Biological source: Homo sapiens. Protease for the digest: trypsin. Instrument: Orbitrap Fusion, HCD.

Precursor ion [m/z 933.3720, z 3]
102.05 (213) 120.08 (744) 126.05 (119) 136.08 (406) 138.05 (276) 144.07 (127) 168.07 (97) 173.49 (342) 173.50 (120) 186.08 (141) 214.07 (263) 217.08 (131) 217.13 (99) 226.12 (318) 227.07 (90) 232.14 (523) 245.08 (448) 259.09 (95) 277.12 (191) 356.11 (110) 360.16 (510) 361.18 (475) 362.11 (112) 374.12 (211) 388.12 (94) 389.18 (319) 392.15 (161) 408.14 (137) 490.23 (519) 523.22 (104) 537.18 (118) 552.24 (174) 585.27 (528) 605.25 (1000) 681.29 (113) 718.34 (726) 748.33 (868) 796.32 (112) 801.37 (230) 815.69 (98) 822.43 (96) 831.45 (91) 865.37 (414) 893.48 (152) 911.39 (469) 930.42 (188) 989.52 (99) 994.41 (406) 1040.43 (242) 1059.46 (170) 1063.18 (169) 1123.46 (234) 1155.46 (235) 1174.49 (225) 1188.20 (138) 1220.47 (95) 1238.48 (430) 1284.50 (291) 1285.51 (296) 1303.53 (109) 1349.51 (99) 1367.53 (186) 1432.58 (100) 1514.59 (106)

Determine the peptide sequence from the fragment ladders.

From precursor m/z 933.3720 and charge 3+, the neutral mass comes to 2797.094 Da.

y ladder from the C-terminus, baseline water + proton = 19.018:
y2 232.14: +213.12 = maybe G + R, or N + V; order not shown
y3 361.18: +129.04 = E
y4 490.23: +129.05 = E
y5 605.25: +115.02 = D
y6 718.34: +113.09 = L/I
y7 865.37: +147.03 = M(+15.99)
y8 994.41: +129.04 = E
y9 1123.46: +129.05 = E
y10 1238.48: +115.02 = D
y11 1367.53: +129.05 = E
y12 1514.59: +147.06 = F
Gap between the last y ion and the whole peptide (MH+): 1283.51 = a gap (residues unknown)

b series, N-terminal end first, starting from the mass of a proton (1.007):
b? 360.16: +359.15 = a gap (residues unknown)
b? 585.27: +225.11 = maybe P + Q; order not shown
b? 748.33: +163.06 = Y
b? 911.39: +163.06 = Y
b? 1040.43: +129.04 = E
b? 1155.46: +115.03 = D
b? 1284.50: +129.04 = E

Sequence with mass gaps: <359.15><225.11>YYEDEFEDEEM[Oxidation]LDEE<213.12>. Leu and Ile weigh the same, so both are written L.

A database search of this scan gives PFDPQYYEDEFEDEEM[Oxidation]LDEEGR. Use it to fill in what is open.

359.15 = PFD (calculated 359.148)
225.11 = PQ (calculated 225.111)
213.12 = GR (calculated 213.123)
Whole peptide: calculated 2797.086 Da, measured 2797.094.

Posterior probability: 0.99
Peak assignments:
605.25 y5+
748.33 b6+
120.08 immonium F
718.34 y6+
585.27 b5+
232.14 y2+
490.23 y4+
360.16 b3+
361.18 y3+
911.39 b7+
245.08 internal-ED
1238.48 y10+
865.37 y7+
994.41 y8+
136.08 immonium Y
389.18 internal-PQY
226.12 internal-PQ
1285.51 b10+ 13C
1284.50 b10+
1040.43 b8+
1155.46 b9+
1123.46 y9+
801.37 y7-CH4SO+
1174.49 y10-CH4SO+
102.05 immonium E
374.12 internal-EDE
277.12 internal-EF
930.42 y8-CH4SO+
1367.53 y11+
552.24 internal-PQYY
1059.46 y9-CH4SO+
392.15 internal-DEF
408.14 internal-YED
217.08 internal-ED-CO
537.18 internal-YEDE
681.29 internal-PQYYE
796.32 internal-PQYYED
356.11 internal-EDE-H2O
1303.53 y11-CH4SO+
1514.59 y12+
217.13 a2+
1349.51 y11-H2O+
259.09 internal-EE
1220.47 y10-H2O+
227.07 internal-ED-H2O